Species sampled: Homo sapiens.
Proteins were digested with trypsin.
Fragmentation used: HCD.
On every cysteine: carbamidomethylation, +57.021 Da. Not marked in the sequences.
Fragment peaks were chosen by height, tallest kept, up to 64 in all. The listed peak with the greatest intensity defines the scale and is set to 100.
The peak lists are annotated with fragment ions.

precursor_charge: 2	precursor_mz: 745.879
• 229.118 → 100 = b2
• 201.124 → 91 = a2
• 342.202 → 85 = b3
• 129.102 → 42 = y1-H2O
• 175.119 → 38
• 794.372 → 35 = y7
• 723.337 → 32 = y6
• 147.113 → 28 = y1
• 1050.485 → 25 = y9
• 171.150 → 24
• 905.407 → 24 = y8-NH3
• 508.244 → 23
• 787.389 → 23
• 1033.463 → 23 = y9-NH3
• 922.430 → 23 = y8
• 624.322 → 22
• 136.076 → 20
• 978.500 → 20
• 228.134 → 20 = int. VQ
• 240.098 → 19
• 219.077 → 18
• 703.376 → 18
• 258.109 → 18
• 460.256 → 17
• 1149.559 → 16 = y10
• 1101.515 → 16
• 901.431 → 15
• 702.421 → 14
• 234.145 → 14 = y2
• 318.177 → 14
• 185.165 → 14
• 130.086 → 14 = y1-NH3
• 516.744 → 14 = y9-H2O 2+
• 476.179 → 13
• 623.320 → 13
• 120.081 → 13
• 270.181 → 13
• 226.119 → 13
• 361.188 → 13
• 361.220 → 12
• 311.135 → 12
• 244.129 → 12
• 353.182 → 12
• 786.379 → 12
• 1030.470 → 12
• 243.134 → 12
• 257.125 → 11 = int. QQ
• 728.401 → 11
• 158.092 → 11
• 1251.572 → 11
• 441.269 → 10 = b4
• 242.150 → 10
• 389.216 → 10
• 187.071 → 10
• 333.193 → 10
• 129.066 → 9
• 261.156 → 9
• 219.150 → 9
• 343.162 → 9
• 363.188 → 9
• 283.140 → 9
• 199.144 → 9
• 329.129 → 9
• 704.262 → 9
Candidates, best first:
- DLLVQQASQ[+0.9840]CLSK	0.99
Monoisotopic mass: 1489.7446 Da; Matched intensity: 48%; Backbone bonds with an ion: 8 of 12; Protein's organism: Homo sapiens; Observed mass: 1489.743 Da